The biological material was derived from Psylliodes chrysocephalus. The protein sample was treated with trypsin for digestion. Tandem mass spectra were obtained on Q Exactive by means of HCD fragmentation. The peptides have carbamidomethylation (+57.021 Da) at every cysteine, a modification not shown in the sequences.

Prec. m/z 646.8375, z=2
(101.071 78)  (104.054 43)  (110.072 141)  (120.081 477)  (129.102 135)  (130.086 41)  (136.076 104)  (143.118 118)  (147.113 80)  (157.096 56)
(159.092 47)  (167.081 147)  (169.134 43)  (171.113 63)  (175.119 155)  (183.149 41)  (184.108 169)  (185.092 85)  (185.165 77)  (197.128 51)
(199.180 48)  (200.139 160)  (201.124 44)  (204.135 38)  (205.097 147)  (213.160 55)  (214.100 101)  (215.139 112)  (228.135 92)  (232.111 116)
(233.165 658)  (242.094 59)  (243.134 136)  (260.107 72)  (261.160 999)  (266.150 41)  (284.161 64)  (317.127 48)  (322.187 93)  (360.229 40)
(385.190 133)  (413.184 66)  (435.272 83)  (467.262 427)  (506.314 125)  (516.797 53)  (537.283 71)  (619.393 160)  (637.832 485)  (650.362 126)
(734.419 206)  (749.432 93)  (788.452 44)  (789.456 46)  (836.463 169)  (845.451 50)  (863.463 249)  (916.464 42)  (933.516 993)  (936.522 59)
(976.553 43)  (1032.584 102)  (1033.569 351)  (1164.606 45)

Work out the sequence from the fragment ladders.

The precursor's neutral mass is 1291.660 Da, given m/z 646.8375 and charge 2+.

The y ions, taken from the C-terminus, build up from water plus a proton (19.018):
y1 175.119: +156.101 = R
y2 322.187: +147.068 = F
y3 435.272: +113.085 = L/I
y4 506.314: +71.042 = A
y5 619.393: +113.079 = L/I
y6 734.419: +115.026 = D
y7 863.463: +129.044 = E
y8 976.553: +113.090 = L/I
y9 1033.569: +57.016 = G
y10 1164.606: +131.037 = M
From: last y ion; to: whole peptide (MH+); difference: 128.06 = Q

b ladder, read from the N-terminal end, beginning with a proton (1.007):
b2 260.107: +259.100 = a mass that would fit C(+57.02) + V, or M + Q
b3 317.127: +57.020 = G

The peptide in the match is QMGLEDLALFR, at 1291.659 Da by calculation. The steps do not tell L from I, so the letters chosen there are not shown by the ladders.

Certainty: 0.99
Assignments: y1 = 175.119; y2 = 322.187; y3 = 435.272; y4 = 506.314; y5 = 619.393; y6 = 734.419; y7 = 863.463; y8 = 976.553; y9 = 1033.569; y10 = 1164.606; b2 = 260.107; b3 = 317.127; y7-H2O = 845.451; b2-H2O = 242.094; b4-NH3 = 413.184; a1 = 101.071; a2 = 232.111; precursor-H2O++ = 637.832; imm(M) = 104.054; imm(F) = 120.081